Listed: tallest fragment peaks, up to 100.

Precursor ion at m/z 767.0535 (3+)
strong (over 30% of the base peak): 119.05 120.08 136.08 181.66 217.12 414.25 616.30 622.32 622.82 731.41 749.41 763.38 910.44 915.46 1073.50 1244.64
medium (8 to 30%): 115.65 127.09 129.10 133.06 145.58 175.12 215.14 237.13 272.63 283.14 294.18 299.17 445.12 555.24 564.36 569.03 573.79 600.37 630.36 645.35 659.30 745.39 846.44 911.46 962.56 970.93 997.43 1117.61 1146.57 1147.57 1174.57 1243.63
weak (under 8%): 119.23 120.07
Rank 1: AGAVGLVM[+15.9949]AEPLTYFFSDPAAR
Assignment confidence: fairly confident, 90%
Calculated mass: 2298.1355 Da
Mass error: +1.4 ppm
Organism: Mycobacterium tuberculosis
Assignments: [(175.12, "y1+"), (414.25, "y4+"), (616.30, "y6+"), (763.38, "y7+"), (910.44, "y8+"), (1073.50, "y9+"), (1174.57, "y10+"), (299.17, "b4+"), (915.46, "b10+"), (622.32, "internal PLTYF"), (120.08, "immonium F"), (136.08, "immonium Y")]

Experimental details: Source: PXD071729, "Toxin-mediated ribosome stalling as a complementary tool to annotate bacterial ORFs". Organism: Mycobacterium tuberculosis H37Rv. The digestion used trypsin. What were the spectra measured on? Orbitrap Eclipse.